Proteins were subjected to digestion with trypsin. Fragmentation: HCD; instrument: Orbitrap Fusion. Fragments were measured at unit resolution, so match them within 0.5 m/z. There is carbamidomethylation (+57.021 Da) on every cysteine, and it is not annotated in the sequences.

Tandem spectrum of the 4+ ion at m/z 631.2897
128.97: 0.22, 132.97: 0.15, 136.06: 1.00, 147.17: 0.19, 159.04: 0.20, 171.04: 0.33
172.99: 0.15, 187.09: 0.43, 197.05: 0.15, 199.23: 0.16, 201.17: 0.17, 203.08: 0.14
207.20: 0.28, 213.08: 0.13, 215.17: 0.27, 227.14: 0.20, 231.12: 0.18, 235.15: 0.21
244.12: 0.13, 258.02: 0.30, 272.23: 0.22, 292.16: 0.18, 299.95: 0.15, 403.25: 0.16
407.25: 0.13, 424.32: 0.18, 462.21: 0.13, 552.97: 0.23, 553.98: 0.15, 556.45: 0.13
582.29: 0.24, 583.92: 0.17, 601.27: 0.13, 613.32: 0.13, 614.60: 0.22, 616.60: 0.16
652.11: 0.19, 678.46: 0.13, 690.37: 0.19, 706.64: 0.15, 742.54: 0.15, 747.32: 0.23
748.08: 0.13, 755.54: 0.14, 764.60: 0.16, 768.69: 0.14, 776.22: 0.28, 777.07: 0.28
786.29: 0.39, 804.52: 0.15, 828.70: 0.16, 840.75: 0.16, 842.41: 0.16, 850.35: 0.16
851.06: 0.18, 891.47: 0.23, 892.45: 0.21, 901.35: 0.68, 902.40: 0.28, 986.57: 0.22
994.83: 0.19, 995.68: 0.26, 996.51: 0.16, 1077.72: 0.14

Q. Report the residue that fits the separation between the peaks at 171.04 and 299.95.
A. The residue mass of glutamate (E) is 129.04, which matches the gap of 128.91.

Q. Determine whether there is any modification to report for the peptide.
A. No, there is none to report.

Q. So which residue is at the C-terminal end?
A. Lysine, written K.

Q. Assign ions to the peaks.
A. y1 (147.17) | y3 (424.32) | y5 (690.37) | y7 (891.47) | y13 2+ (742.54) | y14 2+ (786.29) | y15 2+ (850.35) | y16 2+ (901.35) | y18 2+ (994.83) | b2 (171.04) | b3 (299.95) | y1-H2O (128.97) | y2-H2O (292.16) | imm(Y) (136.06)

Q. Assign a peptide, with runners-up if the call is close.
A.
- IGEAYGMTESSGPHTLSNHENYK, 0.99

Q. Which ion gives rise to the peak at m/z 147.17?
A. m/z 147.17: y1, the last residue (K), charge 1+.

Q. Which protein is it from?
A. Long-chain-fatty-acid--CoA ligase ACSBG2 (ACSBG2, A0A4X1VSP4), residues 424 to 446 (other genes whose proteins hold it: 7).

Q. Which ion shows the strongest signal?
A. mz=136.06; ion=imm(Y); description=the immonium ion of tyrosine